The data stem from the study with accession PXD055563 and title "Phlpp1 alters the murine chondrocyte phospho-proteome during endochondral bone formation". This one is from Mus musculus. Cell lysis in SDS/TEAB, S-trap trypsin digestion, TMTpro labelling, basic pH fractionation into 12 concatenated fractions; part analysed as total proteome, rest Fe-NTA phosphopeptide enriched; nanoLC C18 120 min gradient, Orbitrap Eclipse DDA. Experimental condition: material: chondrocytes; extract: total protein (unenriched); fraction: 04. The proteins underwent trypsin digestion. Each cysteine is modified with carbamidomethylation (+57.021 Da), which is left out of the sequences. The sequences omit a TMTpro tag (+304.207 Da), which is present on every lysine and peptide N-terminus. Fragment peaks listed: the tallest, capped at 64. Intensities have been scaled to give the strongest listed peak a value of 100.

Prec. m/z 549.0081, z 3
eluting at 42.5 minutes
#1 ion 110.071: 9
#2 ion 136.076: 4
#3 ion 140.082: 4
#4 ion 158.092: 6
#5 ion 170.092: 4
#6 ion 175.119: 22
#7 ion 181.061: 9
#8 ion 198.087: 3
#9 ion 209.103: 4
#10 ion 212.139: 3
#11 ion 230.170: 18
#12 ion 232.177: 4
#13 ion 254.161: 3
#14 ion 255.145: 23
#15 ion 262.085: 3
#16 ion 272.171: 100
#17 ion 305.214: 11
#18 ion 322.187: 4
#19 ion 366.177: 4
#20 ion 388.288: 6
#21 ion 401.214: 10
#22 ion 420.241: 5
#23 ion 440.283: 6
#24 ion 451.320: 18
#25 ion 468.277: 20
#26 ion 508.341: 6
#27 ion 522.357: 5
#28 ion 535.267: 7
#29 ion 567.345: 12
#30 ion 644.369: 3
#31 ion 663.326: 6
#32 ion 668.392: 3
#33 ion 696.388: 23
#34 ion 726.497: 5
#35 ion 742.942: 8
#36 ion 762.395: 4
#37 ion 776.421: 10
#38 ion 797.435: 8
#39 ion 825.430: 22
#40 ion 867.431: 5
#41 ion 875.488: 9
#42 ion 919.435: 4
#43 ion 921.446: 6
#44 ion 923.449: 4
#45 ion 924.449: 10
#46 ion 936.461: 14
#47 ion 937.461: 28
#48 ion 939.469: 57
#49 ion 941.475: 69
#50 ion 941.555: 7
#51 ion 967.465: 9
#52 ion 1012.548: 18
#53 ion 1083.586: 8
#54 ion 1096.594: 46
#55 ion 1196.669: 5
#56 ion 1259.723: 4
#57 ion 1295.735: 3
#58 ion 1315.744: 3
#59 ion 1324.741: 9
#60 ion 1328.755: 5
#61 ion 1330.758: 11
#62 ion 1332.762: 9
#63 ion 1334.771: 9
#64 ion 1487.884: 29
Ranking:
#1 DDIGKGK [90%]
Formula: C54[13C]21H128N12[15N]6O21
Calculated monoisotopic mass: 1644.0028 Da
Error: -0.2 ppm
Explained intensity: 6%
Bonds covered: 4 of 6
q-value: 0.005
Peak assignments:
#1 ion 110.071: 9 ?
#2 ion 136.076: 4 ?
#3 ion 140.082: 4 ?
#4 ion 158.092: 6 ?
#5 ion 170.092: 4 ?
#6 ion 175.119: 22 ?
#7 ion 181.061: 9 ?
#8 ion 198.087: 3 ?
#9 ion 209.103: 4 ?
#10 ion 212.139: 3 ?
#11 ion 230.170: 18 ?
#12 ion 232.177: 4 ?
#13 ion 254.161: 3 ?
#14 ion 255.145: 23 ?
#15 ion 262.085: 3 ?
#16 ion 272.171: 100 ?
#17 ion 305.214: 11 intact tag
#18 ion 322.187: 4 ?
#19 ion 366.177: 4 ?
#20 ion 388.288: 6 ?
#21 ion 401.214: 10 ?
#22 ion 420.241: 5 b1
#23 ion 440.283: 6 ?
#24 ion 451.320: 18 y1
#25 ion 468.277: 20 ?
#26 ion 508.341: 6 y2
#27 ion 522.357: 5 ?
#28 ion 535.267: 7 b2
#29 ion 567.345: 12 ?
#30 ion 644.369: 3 ?
#31 ion 663.326: 6 ?
#32 ion 668.392: 3 ?
#33 ion 696.388: 23 ?
#34 ion 726.497: 5 ?
#35 ion 742.942: 8 ?
#36 ion 762.395: 4 ?
#37 ion 776.421: 10 ?
#38 ion 797.435: 8 ?
#39 ion 825.430: 22 ?
#40 ion 867.431: 5 ?
#41 ion 875.488: 9 ?
#42 ion 919.435: 4 ?
#43 ion 921.446: 6 ?
#44 ion 923.449: 4 ?
#45 ion 924.449: 10 ?
#46 ion 936.461: 14 ?
#47 ion 937.461: 28 ?
#48 ion 939.469: 57 ?
#49 ion 941.475: 69 ?
#50 ion 941.555: 7 ?
#51 ion 967.465: 9 ?
#52 ion 1012.548: 18 ?
#53 ion 1083.586: 8 ?
#54 ion 1096.594: 46 ?
#55 ion 1196.669: 5 ?
#56 ion 1259.723: 4 ?
#57 ion 1295.735: 3 ?
#58 ion 1315.744: 3 ?
#59 ion 1324.741: 9 ?
#60 ion 1328.755: 5 ?
#61 ion 1330.758: 11 ?
#62 ion 1332.762: 9 ?
#63 ion 1334.771: 9 ?
#64 ion 1487.884: 29 ?